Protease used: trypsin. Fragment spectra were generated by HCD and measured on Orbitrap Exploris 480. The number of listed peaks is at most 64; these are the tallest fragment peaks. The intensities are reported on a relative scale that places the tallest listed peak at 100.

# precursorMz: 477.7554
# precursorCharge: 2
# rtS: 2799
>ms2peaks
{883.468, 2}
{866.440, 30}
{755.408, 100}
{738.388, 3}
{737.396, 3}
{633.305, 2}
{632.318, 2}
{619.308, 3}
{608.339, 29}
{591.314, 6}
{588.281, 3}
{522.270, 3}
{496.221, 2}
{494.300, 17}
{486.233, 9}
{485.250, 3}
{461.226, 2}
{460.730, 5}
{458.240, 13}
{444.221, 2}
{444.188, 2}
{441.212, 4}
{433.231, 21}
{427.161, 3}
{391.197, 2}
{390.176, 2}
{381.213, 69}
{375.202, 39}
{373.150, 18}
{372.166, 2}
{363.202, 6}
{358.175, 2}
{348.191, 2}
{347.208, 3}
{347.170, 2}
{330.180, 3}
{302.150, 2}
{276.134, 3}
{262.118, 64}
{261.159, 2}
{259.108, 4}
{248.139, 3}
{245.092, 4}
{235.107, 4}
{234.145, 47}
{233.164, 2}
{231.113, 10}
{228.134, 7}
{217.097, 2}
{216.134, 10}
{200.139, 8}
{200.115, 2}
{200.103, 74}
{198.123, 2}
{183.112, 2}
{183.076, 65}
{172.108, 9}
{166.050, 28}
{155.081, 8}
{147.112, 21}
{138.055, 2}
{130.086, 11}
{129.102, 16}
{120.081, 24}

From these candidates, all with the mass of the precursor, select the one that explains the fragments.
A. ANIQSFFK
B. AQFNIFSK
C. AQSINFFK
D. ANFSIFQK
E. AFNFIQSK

AQFNIFSK, option B.

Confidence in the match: 0.99
Peak labels:
| m/z | ion |
|---|---|
| 755.41 | y6 |
| 200.10 | b2 |
| 381.21 | y3 |
| 183.08 | b2-17 |
| 262.12 | int. FN |
| 234.15 | y2 |
| 375.20 | int. FNI |
| 866.44 | y7-17 |
| 608.34 | y5 |
| 120.08 | imm(F) |
| 433.23 | y7-18^2 |
| 147.11 | y1 |
| 494.30 | y4 |
| 129.10 | y1-18 |
| 130.09 | y1-17 |
| 216.13 | y2-18 |
| 172.11 | a2 |
| 200.14 | int. NI-28 |
| 228.13 | int. NI |
| 591.31 | y5-17 |
| 363.20 | y3-18 |
| 235.11 | int. FS |
| 522.27 | int. FNIF |
| 248.14 | int. QF-28 |
| 737.40 | y6-18 |
| 330.18 | int. IFS-18 |
| 738.39 | y6-17 |
| 276.13 | int. QF |
| 347.17 | b3 |
| 261.16 | int. IF |
| 348.19 | int. IFS |
| 883.47 | y7 |
| 233.16 | int. IF-28 |
| 217.10 | int. FS-18 |
| 444.19 | b4-17 |
| 390.18 | int. QFN |